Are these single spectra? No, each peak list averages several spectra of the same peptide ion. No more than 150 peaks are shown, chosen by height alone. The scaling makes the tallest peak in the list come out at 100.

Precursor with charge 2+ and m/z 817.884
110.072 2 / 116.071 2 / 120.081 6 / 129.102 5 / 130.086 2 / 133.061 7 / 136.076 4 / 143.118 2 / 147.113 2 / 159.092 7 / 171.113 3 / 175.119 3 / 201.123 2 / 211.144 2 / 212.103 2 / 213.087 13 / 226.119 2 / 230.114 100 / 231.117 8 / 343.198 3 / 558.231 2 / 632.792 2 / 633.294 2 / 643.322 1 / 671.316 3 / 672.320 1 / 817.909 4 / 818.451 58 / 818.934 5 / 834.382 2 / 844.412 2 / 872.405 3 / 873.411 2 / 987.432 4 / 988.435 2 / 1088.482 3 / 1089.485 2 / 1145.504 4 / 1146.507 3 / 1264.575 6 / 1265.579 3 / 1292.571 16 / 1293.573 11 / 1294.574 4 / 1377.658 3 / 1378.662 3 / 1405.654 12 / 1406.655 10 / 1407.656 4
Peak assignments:
mz,ion
230.114,y2
1292.571,b11
213.087,y2-NH3
1405.654,b12
1293.573,b11+i
1406.655,b12+i
231.117,y2+i
133.061,y1
159.092,imm(W)
120.081,imm(F)
1264.575,a11
136.076,imm(Y)
1145.504,b10
1294.574,b11+2i
1407.656,b12+2i
987.432,b8
1265.579,a11+i
1377.658,a12
872.405,b7
343.198,y3
1378.662,a12+i
171.113,b2
1088.482,b9
1146.507,b10+i
110.072,imm(H)
212.103,y2-H2O
873.411,b7+i
211.144,internal IP
1089.485,b9+i
988.435,b8+i
844.412,a7
143.118,a2
Best candidate: LGWSQYHDTGFIPN
Confidence: 0.99
PTMs: none | Chemical formula: C76H103N19O22 | Monoisotopic mass: 1633.7525 Da | Intensity explained: 72% | Cleavages seen: 8 of 13

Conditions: The biological material was derived from Escherichia coli. Fragmented by HCD.